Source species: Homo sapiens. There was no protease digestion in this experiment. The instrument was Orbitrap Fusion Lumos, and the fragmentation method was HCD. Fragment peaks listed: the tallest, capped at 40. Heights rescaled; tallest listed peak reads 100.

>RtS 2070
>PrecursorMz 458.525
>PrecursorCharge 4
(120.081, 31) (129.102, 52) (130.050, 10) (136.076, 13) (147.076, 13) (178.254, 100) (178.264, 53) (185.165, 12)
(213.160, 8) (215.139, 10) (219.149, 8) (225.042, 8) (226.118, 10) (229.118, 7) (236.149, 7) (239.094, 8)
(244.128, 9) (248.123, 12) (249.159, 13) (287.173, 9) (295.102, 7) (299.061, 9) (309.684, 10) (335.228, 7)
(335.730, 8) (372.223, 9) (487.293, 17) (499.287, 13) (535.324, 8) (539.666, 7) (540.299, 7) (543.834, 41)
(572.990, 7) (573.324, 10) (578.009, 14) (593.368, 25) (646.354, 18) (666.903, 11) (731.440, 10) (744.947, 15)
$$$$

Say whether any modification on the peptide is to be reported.
No, none to report.

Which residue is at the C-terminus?
Glutamine [Q].

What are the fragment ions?
  120.081 imm. F
  130.050 y1-NH3
  147.076 y1
  236.149 y4-H2O++
  248.123 y2
  487.293 y8++
  499.287 b5
  535.324 y9-NH3++
  539.666 y14+++
  543.834 y9++
  578.009 y15+++
  593.368 y10++
  646.354 b6
  666.903 y11++
  731.440 y6
  744.947 y13++

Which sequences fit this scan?
- VDKGVFVLNKKNKLTQ, probability 0.99

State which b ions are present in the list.
b5 and b6.

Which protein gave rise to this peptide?
Complement C3 (C3, P01024), residues 598 to 613; the same sequence is also encoded elsewhere (other genes: 1).

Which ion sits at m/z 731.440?
You are looking at y6 at m/z 731.440, which corresponds to the last 6 residues (KNKLTQ), charge 1+.